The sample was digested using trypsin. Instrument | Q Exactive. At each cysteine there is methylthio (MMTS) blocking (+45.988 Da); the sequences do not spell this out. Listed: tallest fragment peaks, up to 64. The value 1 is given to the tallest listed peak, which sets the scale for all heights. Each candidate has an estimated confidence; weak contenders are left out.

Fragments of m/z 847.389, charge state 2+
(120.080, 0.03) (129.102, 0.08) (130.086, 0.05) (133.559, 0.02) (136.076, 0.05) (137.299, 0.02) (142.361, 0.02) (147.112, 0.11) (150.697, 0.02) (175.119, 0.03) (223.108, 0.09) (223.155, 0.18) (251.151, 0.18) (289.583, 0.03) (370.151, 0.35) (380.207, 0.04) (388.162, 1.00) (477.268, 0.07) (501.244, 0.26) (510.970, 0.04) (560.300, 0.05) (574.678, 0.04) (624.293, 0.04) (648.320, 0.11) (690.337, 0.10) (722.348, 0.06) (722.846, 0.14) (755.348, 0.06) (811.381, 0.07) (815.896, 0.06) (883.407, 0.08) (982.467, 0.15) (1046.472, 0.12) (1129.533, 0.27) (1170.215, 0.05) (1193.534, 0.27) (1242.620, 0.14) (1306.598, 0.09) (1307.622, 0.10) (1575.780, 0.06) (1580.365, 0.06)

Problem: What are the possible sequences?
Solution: SYHIFYQMM(ox)SGSVK, fairly confident, 85% / SYHIFYQM(ox)MSGSVK, doubtful, 15%

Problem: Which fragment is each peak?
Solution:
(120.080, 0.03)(imm(F)) (129.102, 0.08)(y1-H2O) (130.086, 0.05)(y1-NH3) (133.559, 0.02)(n/a) (136.076, 0.05)(imm(Y)) (137.299, 0.02)(n/a) (142.361, 0.02)(n/a) (147.112, 0.11)(y1) (150.697, 0.02)(n/a) (175.119, 0.03)(n/a) (223.108, 0.09)(a2) (223.155, 0.18)(internal HI-CO) (251.151, 0.18)(internal HI) (289.583, 0.03)(n/a) (370.151, 0.35)(b3-H2O) (380.207, 0.04)(n/a) (388.162, 1.00)(b3) (477.268, 0.07)(y5) (501.244, 0.26)(b4) (510.970, 0.04)(n/a) (560.300, 0.05)(n/a) (574.678, 0.04)(n/a) (624.293, 0.04)(y6) (648.320, 0.11)(b5) (690.337, 0.10)(n/a) (722.348, 0.06)(y12++) (722.846, 0.14)(n/a) (755.348, 0.06)(y7) (811.381, 0.07)(b6) (815.896, 0.06)(n/a) (883.407, 0.08)(y8) (982.467, 0.15)(y9-CH4SO) (1046.472, 0.12)(y9) (1129.533, 0.27)(y10-CH4SO) (1170.215, 0.05)(n/a) (1193.534, 0.27)(y10) (1242.620, 0.14)(y11-CH4SO) (1306.598, 0.09)(y11) (1307.622, 0.10)(n/a) (1575.780, 0.06)(n/a) (1580.365, 0.06)(n/a)

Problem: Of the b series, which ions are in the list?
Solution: b3, b4, b5 and b6.

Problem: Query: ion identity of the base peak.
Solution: The signal at m/z 388.162 is annotated b3: the first 3 residues (SYH), charge 1+.

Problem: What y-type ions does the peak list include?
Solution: y1, y5, y6, y7, y8, y9, y10, y11 and y12.

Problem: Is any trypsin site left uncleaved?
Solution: No missed cleavages.